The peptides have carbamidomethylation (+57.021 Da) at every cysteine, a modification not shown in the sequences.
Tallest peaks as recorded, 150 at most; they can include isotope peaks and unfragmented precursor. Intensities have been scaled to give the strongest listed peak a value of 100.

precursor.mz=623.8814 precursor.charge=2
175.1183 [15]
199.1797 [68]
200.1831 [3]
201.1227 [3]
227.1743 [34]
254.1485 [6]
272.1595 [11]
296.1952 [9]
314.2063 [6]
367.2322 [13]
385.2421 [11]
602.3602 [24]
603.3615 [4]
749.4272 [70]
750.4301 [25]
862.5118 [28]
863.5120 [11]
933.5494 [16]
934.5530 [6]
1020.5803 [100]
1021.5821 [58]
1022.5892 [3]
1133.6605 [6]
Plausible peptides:
- ILSALFSQLVR (confidence 0.99)
Modified residues: none
Molecular formula: C58H99N15O15
Precursor mass error: +3.0 ppm
Bonds covered: 7 of 10
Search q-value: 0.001
Precursor neutral mass: 1245.748 Da
Peaks accounted for:
  175.1183 y1
  199.1797 a2
  200.1831 a2 isotope
  201.1227 internal LS
  227.1743 b2
  254.1485 internal LSA-H2O
  272.1595 internal LSA
  296.1952 b3-H2O
  314.2063 b3
  367.2322 b4-H2O
  385.2421 b4
  602.3602 y5
  603.3615 y5 isotope
  749.4272 y6
  750.4301 y6 isotope
  862.5118 y7
  863.5120 y7 isotope
  933.5494 y8
  934.5530 y8 isotope
  1020.5803 y9
  1021.5821 y9 isotope
  1022.5892 y9 2nd isotope
  1133.6605 y10

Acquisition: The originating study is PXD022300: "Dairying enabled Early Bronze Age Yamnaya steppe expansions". Conditions of this sample: organism: Homo sapiens; material: dental calculus (ancient). Enzyme: trypsin. Instrument of acquisition: Q Exactive HF.